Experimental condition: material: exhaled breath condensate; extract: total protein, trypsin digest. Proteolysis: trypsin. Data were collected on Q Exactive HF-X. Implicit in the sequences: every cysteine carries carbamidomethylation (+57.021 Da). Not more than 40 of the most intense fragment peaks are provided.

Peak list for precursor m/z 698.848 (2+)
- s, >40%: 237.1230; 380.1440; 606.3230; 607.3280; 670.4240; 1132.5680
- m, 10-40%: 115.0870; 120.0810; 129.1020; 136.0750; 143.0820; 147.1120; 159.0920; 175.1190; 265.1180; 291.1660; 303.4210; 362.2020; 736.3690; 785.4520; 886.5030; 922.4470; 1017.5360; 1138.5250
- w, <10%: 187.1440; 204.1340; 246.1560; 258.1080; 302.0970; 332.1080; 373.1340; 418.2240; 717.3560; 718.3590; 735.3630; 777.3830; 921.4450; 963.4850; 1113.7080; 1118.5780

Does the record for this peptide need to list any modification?
No reportable modification.

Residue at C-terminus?
Arginine (R).

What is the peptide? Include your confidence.
TYDMTDPTIIAR - 90%

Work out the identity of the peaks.
175.1190 y1; 246.1560 y2; 670.4240 y6; 785.4520 y7; 886.5030 y8; 1017.5360 y9; 1132.5680 y10; 265.1180 b2; 380.1440 b3; 237.1230 a2; 136.0750 imm. Y
Probably mixed in: AADDTWEPFASGK, 2+, precursor 697.81. Ions: 143.0820 b2; 147.1120 y1; 204.1340 y2; 258.1080 b3; 291.1660 y3; 362.2020 y4; 373.1340 b4; 606.3230 y6; 735.3630 y7; 921.4450 y8